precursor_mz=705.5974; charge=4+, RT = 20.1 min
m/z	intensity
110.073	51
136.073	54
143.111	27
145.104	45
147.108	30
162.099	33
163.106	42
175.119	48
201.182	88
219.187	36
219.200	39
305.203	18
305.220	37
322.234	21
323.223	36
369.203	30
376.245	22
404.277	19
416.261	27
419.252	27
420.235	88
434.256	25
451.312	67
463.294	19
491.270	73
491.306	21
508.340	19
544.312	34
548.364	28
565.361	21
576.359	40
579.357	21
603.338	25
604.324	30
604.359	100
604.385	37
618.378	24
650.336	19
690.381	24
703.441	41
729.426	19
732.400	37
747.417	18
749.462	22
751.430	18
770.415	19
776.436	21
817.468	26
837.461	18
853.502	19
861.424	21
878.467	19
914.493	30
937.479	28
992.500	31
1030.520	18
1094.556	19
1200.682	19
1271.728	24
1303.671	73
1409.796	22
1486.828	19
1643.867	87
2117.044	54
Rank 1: (itraq8)-DALVGGETEPSRPLTMESTQGALR 0.50; alternatively (itraq8)-DALVGGETEPSRPLTMESTQGAIR 0.50
The I/L forms fit the peaks equally well.
Precursor neutral mass: 2818.360 Da
Peak annotations, assuming the first: 604.359 (b3), 420.235 (b1), 1643.867 (y15), 1303.671 (y12), 491.270 (b2), 2117.044 (y20), 175.119 (y1), 703.441 (b4), 576.359 (a3), 732.400 (y7), 544.312 (y5), 992.500 (y9), 914.493 (b15^2), 937.479 (y17^2), 416.261 (y4), 817.468 (b6), 861.424 (y8), 878.467 (y16-17^2), 463.294 (a2), 1030.520 (y19^2)

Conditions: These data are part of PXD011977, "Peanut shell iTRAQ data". The material is from Arachis hypogaea. Recorded for this sample: run type: fraction series; material: shell; extract: high-pH reversed-phase peptide fraction; itraq channels: mixed treatment conditions. The protein sample was treated with trypsin for digestion. Mass spectrometer used: TripleTOF 5600.